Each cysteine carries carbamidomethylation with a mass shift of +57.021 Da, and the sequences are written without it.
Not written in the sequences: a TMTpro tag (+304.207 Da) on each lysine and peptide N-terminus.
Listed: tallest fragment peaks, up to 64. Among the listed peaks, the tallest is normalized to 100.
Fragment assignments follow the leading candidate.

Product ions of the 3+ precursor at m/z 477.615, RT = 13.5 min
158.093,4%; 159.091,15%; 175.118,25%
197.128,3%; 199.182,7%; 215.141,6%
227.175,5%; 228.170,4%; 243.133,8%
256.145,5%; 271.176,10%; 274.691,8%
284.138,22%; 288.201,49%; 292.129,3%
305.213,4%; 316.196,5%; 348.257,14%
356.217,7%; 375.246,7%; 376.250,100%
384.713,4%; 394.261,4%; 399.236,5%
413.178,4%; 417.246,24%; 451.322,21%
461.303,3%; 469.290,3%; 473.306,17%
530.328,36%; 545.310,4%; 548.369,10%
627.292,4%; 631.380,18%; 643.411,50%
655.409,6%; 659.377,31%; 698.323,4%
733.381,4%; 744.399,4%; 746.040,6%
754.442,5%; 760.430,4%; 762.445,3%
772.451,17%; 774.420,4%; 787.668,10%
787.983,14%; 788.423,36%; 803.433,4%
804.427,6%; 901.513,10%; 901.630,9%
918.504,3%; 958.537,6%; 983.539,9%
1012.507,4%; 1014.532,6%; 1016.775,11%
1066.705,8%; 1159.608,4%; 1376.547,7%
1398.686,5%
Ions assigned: 175.12 y1 | 288.20 y2 | 417.25 y3 | 530.33 y4 | 643.41 y5 | 772.45 y6 | 958.54 y7 | 376.25 b1 | 473.31 b2 | 659.38 b3 | 788.42 b4 | 901.51 b5 | 158.09 y1-17 | 271.18 y2-17 | 399.24 y3-18 | 754.44 y6-18 | 348.26 a1 | 631.38 a3 | 760.43 a4 | 227.18 int. LL | 243.13 int. EL | 256.15 int. PW-28 | 284.14 int. PW | 356.22 int. ELL | 413.18 int. PWE | 159.09 W immonium | 305.21 intact tag
Possible sequences:
* APWELLELR (99%)
Elemental formula: C61[13C]7H108N14[15N]2O17
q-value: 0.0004
Measured neutral mass: 1429.823 Da
Order not shown by the fragments: none

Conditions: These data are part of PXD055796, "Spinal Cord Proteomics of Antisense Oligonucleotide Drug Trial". The specimen is from Homo sapiens. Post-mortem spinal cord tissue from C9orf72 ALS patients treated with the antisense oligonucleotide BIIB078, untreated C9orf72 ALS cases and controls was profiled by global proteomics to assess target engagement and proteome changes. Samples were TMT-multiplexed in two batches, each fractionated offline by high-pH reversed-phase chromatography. Experimental condition: run type: fraction series; material: spinal cord tissue; extract: high-pH reversed-phase peptide fraction; fraction: 05. Proteolysis: trypsin. Setup: Orbitrap Astral, HCD.